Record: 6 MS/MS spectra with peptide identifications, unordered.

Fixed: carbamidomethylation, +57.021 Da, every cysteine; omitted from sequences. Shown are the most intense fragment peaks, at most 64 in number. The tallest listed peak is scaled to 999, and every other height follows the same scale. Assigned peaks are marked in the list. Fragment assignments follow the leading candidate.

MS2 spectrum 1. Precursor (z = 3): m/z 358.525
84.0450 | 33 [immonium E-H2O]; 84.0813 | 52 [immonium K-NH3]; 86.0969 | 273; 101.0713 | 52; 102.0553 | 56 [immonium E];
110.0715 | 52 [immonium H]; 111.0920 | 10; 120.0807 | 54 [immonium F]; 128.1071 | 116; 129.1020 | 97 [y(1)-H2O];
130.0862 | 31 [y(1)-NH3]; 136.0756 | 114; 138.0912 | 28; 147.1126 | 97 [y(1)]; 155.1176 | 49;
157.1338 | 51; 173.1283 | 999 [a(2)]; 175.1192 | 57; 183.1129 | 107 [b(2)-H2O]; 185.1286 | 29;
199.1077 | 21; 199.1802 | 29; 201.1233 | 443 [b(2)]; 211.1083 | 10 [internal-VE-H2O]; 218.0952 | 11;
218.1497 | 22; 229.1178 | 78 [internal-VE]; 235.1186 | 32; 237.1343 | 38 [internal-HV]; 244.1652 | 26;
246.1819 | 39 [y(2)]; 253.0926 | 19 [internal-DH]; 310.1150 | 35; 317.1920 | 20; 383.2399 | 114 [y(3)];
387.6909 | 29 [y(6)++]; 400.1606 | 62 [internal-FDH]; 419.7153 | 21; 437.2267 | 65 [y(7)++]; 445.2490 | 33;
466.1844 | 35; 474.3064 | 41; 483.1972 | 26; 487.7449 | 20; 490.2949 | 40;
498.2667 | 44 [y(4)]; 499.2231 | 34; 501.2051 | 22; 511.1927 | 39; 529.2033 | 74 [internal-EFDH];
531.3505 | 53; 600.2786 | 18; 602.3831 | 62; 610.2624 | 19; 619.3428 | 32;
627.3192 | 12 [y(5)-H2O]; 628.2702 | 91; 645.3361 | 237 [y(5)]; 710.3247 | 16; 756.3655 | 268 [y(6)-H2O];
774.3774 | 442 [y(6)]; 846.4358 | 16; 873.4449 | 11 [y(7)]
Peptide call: VTVEFDHVK, probability 99%
Calculated monoisotopic mass: 1072.5553 Da | Share of listed intensity explained: 69% | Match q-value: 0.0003

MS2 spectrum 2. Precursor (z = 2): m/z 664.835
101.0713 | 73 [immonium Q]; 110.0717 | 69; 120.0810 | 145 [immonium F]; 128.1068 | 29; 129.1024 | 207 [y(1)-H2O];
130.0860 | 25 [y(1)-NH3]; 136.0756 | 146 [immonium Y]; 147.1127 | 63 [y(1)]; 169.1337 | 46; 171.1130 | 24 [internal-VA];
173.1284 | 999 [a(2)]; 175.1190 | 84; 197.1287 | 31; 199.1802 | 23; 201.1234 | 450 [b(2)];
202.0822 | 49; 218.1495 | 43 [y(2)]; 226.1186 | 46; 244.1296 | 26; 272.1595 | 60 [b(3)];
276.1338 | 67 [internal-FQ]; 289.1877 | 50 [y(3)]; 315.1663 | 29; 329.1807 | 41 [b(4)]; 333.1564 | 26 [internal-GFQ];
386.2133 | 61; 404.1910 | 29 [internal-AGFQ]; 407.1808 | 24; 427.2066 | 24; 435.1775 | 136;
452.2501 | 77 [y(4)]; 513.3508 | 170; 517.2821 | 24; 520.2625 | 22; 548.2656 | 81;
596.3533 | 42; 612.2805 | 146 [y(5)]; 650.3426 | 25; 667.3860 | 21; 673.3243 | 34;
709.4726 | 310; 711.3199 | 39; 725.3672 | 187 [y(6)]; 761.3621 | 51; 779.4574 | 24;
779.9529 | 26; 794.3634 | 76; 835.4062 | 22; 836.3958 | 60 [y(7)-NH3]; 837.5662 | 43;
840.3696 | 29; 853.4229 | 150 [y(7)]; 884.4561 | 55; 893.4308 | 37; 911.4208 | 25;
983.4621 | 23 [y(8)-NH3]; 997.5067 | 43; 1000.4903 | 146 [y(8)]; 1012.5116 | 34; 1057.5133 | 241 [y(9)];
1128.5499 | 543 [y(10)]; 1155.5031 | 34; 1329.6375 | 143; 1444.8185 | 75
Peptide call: TVAGFQLCYAAK, probability 99%
Calculated monoisotopic mass: 1327.6595 Da | Share of listed intensity explained: 65% | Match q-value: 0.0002

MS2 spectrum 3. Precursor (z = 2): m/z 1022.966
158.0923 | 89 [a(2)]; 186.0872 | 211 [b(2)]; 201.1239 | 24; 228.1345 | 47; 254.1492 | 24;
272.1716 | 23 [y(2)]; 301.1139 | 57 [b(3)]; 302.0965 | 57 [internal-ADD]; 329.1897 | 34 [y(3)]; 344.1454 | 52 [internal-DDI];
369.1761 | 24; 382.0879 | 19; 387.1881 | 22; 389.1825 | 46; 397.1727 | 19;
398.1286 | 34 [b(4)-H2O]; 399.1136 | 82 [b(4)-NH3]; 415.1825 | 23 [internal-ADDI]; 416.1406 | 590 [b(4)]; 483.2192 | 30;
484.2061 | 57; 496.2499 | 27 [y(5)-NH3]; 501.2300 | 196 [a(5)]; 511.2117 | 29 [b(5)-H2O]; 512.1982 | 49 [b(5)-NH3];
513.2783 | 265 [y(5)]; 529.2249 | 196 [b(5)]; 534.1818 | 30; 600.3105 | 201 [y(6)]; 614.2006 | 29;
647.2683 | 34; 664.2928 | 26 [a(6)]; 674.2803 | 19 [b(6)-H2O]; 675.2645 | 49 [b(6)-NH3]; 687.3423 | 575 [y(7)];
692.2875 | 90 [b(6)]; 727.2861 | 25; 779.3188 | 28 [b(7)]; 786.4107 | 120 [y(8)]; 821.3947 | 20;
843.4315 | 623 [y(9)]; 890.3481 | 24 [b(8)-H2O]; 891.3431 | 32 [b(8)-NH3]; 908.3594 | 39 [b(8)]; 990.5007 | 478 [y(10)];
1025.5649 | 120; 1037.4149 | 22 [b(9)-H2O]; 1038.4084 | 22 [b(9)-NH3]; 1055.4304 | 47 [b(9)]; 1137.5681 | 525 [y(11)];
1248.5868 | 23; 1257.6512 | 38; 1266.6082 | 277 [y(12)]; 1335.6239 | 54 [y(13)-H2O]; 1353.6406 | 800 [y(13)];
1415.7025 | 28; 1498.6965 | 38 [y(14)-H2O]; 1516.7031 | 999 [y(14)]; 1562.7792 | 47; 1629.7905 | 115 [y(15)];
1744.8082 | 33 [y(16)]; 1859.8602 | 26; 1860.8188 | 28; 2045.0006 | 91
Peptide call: NADDIYSEFFGVSSPSGPR, probability 99%
Calculated monoisotopic mass: 2043.9174 Da | Share of listed intensity explained: 89% | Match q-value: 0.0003

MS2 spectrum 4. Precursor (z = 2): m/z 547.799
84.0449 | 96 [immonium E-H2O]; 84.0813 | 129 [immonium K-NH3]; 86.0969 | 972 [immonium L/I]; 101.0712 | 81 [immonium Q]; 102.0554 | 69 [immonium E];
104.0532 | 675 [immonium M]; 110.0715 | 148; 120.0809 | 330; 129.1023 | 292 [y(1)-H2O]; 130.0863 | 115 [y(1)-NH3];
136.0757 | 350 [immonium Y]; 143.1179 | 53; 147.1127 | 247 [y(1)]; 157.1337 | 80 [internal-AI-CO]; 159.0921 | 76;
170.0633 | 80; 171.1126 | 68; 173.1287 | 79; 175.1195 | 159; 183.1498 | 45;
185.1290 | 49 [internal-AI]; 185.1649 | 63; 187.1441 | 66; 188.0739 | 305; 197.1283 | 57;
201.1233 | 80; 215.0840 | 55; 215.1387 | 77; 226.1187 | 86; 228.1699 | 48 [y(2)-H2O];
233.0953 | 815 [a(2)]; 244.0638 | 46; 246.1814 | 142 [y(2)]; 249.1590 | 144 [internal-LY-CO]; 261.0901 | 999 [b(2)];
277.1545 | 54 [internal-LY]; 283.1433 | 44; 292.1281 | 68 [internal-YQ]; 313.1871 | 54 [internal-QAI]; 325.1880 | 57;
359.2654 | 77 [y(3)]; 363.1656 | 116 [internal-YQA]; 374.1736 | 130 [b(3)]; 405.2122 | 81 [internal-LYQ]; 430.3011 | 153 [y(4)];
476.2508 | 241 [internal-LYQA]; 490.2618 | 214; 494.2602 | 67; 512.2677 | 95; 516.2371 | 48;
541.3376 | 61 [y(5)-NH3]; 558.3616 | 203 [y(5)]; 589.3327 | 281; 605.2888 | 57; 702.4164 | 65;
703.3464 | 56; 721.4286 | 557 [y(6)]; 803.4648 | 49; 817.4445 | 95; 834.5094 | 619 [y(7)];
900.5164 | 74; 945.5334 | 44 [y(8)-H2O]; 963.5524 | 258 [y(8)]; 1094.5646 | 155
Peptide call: MELYQAIVK, probability 99%
Calculated monoisotopic mass: 1093.5842 Da | Share of listed intensity explained: 71% | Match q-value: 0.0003

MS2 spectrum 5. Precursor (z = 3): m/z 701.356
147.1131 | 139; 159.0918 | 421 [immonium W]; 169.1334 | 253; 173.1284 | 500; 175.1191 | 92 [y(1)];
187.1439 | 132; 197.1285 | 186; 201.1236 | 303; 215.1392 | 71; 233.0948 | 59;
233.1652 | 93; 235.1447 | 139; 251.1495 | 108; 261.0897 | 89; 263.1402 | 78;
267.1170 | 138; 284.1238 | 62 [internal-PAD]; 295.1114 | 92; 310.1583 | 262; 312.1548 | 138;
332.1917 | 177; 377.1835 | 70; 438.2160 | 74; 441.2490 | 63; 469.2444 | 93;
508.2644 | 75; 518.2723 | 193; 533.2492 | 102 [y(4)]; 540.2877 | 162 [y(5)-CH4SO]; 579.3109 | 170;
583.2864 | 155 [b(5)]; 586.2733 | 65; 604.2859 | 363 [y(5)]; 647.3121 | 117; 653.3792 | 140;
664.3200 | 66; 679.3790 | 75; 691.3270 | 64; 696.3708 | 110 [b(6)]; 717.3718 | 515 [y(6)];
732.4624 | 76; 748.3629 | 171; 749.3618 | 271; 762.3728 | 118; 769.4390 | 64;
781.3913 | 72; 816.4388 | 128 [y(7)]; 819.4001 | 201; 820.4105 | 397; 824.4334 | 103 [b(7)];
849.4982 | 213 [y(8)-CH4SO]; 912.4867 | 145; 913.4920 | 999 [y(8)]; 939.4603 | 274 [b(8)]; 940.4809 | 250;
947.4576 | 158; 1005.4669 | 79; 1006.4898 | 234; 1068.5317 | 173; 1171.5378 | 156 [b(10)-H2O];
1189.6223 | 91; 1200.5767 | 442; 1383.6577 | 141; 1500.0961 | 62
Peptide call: IPADWIQDYSPVLAM(ox)NPR, probability 99%
Calculated monoisotopic mass: 2101.0303 Da | Share of listed intensity explained: 34% | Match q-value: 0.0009

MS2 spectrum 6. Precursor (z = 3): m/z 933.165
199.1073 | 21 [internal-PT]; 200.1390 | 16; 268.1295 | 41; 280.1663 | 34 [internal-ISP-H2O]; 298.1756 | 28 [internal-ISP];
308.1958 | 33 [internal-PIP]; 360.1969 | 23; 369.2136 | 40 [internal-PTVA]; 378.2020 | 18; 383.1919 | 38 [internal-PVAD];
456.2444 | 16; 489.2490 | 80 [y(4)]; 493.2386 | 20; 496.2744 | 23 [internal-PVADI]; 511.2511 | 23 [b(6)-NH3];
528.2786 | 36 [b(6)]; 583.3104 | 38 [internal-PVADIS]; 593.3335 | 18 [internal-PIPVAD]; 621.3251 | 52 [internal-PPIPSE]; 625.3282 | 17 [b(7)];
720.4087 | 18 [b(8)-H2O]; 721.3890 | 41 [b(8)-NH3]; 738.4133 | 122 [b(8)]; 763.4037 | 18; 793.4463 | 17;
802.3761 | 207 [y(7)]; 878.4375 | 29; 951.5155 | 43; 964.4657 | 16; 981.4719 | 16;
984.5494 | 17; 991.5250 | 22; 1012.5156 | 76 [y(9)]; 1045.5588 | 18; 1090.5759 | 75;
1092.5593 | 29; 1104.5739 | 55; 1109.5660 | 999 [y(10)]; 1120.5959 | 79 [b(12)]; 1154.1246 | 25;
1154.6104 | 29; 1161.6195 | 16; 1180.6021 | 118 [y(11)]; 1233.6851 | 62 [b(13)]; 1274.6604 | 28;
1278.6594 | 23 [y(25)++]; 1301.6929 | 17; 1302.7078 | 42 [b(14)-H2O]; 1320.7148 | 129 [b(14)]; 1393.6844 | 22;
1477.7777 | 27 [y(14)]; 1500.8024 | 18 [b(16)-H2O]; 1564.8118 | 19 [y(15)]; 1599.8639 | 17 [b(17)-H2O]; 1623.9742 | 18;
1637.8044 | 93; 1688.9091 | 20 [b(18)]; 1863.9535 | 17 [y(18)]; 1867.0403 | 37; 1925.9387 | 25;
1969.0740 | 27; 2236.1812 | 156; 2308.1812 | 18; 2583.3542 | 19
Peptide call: IGAATNPIPVADISPTVAPPIPSEPMNK, probability 90%
Calculated monoisotopic mass: 2796.4732 Da | Share of listed intensity explained: 71% | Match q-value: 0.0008

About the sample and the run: The sample material stems from Arabidopsis thaliana. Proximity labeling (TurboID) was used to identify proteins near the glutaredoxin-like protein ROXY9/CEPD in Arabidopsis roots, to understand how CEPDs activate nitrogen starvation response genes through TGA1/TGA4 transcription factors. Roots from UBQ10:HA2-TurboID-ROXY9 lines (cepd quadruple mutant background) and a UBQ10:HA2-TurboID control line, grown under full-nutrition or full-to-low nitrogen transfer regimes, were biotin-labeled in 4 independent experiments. Roots labeled with 150 µM biotin for 1 h; streptavidin bead enrichment of biotinylated proteins, SDS-PAGE in-gel trypsin digest, C18 StageTip cleanup; nanoLC-MS/MS on Q Exactive HF, DDA top10 HCD. The proteins were cleaved with trypsin. The mass spectrometer was Q Exactive HF. Multiply charged fragments may be listed at their singly charged m/z, since the data were charge-deconvoluted.